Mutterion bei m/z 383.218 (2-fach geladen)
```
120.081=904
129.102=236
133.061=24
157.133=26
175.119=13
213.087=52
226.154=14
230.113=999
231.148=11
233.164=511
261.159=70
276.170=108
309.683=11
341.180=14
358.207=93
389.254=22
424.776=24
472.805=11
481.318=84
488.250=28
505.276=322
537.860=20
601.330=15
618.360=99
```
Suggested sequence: FLFKPN
ID confidence: 99%
Formula: C39H56N8O8
Matched intensity: 89%
From protein: Inactive peptidyl-prolyl cis-trans isomerase FKBP6 (FKBP6, O75344)
Protein positions: 110-115
Neutral mass: 764.421 Da
Residues the ladder does not order: none
Fragment matches: 230.11 -> y2, 120.08 -> imm(F), 233.16 -> a2, 505.28 -> y4, 276.17 -> FK internal, 618.36 -> y5, 358.21 -> y3, 261.16 -> b2, 213.09 -> y2-NH3, 488.25 -> y4-NH3, 133.06 -> y1, 389.25 -> LFK internal, 601.33 -> y5-NH3, 226.15 -> KP internal, 341.18 -> y3-NH3, 309.68 -> y5++

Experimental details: The sample under study is from Homo sapiens. Acquired with HCD fragmentation.